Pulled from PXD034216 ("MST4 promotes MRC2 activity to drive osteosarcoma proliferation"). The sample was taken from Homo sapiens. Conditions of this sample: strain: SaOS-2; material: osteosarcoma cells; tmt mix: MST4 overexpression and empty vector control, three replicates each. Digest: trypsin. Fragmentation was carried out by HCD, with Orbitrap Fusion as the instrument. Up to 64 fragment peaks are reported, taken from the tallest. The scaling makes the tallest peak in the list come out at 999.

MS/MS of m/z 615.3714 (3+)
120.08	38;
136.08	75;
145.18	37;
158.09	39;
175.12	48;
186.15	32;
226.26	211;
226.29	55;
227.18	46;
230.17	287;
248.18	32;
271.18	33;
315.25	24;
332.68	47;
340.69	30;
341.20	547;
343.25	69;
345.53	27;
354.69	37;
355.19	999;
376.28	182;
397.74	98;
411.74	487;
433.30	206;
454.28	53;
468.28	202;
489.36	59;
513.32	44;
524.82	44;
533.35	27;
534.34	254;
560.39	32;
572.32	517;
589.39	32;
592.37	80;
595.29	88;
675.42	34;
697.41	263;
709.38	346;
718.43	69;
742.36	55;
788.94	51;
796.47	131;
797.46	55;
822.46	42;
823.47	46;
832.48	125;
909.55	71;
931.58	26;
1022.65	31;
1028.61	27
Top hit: [+229.1629]-LNDHLLLVYTGK[+229.1629] (confidence 99%)
Share of listed intensity explained: 66%
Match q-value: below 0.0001
Organism: Homo sapiens
Observed mass: 1843.092 Da
Stretches of unproven order: N2-D3
Annotation:
120.08	38 unassigned;
136.08	75 imm Y;
145.18	37 unassigned;
158.09	39 unassigned;
175.12	48 unassigned;
186.15	32 unassigned;
226.26	211 unassigned;
226.29	55 unassigned;
227.18	46 internal LL;
230.17	287 whole tag;
248.18	32 unassigned;
271.18	33 unassigned;
315.25	24 unassigned;
332.68	47 unassigned;
340.69	30 y4-NH3++;
341.20	547 unassigned;
343.25	69 b1;
345.53	27 unassigned;
354.69	37 unassigned;
355.19	999 b4++;
376.28	182 y1;
397.74	98 unassigned;
411.74	487 b5++;
433.30	206 y2;
454.28	53 unassigned;
468.28	202 b6++;
489.36	59 unassigned;
513.32	44 unassigned;
524.82	44 b7++;
533.35	27 unassigned;
534.34	254 y3;
560.39	32 unassigned;
572.32	517 b3;
589.39	32 unassigned;
592.37	80 unassigned;
595.29	88 unassigned;
675.42	34 unassigned;
697.41	263 y4;
709.38	346 b4;
718.43	69 unassigned;
742.36	55 unassigned;
788.94	51 unassigned;
796.47	131 y5;
797.46	55 unassigned;
822.46	42 b5;
823.47	46 unassigned;
832.48	125 unassigned;
909.55	71 y6;
931.58	26 unassigned;
1022.65	31 y7;
1028.61	27 unassigned